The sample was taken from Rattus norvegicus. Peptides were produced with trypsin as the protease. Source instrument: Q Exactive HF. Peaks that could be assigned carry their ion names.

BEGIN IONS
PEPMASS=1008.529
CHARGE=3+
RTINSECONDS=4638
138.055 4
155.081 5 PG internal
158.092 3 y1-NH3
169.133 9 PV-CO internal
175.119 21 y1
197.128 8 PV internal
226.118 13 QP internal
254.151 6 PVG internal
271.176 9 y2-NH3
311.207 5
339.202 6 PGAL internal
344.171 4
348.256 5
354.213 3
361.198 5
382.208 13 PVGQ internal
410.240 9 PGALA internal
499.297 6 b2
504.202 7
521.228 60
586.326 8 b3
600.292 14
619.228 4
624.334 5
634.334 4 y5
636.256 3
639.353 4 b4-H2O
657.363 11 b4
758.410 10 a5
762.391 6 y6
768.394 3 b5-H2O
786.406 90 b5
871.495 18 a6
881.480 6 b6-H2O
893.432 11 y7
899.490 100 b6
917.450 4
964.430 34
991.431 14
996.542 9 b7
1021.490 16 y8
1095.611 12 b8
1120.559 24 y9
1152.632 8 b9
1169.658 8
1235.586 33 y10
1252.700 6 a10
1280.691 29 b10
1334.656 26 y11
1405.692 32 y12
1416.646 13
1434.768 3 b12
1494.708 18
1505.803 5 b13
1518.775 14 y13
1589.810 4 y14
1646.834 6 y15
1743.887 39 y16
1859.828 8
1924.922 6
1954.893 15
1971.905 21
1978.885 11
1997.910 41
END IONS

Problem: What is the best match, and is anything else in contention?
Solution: (tmtpro)-GHSAEIPVGQPGALAVDVQMQNMTLR (secure, 99%)

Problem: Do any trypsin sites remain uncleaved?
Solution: Zero missed sites.

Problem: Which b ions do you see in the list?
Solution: b2, b3, b4, b5, b6, b7, b8, b9, b10, b12 and b13.

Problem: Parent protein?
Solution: Voltage-dependent N-type calcium channel subunit alpha-1B (Cacna1b, Q02294), residues 1958 to 1983; it is shared, with other genes numbering 1.

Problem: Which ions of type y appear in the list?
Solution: y1, y5, y6, y7, y8, y9, y10, y11, y12, y13, y14, y15 and y16.